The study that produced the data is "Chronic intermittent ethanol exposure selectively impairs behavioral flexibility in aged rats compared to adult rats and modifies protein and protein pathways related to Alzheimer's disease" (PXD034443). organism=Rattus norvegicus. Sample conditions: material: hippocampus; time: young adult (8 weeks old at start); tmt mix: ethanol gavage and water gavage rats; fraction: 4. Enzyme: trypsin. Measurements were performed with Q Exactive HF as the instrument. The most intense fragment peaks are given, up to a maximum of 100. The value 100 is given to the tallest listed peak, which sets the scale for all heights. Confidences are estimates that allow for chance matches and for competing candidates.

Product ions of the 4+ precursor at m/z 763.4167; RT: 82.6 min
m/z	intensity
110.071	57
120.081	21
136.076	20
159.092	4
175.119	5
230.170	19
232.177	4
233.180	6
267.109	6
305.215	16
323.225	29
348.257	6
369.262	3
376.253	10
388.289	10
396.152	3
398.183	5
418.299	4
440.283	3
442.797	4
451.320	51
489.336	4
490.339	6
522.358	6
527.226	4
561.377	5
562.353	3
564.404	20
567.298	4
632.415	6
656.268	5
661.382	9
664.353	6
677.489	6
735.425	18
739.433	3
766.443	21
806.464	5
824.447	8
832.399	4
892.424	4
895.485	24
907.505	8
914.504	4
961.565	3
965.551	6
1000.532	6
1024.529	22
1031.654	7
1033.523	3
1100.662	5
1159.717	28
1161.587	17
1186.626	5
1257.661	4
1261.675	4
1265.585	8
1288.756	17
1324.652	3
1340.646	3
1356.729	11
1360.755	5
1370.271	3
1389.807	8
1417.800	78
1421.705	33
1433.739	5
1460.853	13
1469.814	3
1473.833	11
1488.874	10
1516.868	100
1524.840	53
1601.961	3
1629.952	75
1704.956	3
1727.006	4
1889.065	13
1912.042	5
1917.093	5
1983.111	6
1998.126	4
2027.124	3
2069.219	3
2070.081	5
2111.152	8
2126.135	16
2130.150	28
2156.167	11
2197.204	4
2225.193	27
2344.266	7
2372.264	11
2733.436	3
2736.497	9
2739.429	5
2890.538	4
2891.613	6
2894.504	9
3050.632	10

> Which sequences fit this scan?
[+304.2071]-K[+304.2071]FFQEEVIPYHEEWEK[+304.2071]
Confidence: 0.99

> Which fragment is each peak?
451.320: y1 +K[+304.2071]; 766.443: y3 +WE; 895.485: y4 +E; 1024.529: y5 +E; 1161.587: y6 +H; 1324.652: y7 +Y; 1421.705: y8 +P; 369.262: b1²⁺ +[+304.2071]-K[+304.2071]; 442.797: b2²⁺ +F; 1031.654: b3 +F; 1159.717: b4 +Q; 1288.756: b5 +E; 1417.800: b6 +E; 1516.868: b7 +V; 1629.952: b8 +I; 1727.006: b9 +P; 2027.124: b11 +YH; 2156.167: b12 +E; 562.353: y2-H2O; 1389.807: a6; 1488.874: a7; 1601.961: a8; 3050.632: precursor; 267.109: internal-HE; 396.152: internal-HEE; 398.183: internal-PYH; 527.226: internal-PYHE; 656.268: internal-PYHEE; 110.071: immonium H; 120.081: immonium F; 136.076: immonium Y; 159.092: immonium W; 305.215: intact tag

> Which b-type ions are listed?
b1, b2, b3, b4, b5, b6, b7, b8, b9, b11 and b12.

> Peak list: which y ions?
y1, y3, y4, y5, y6, y7 and y8.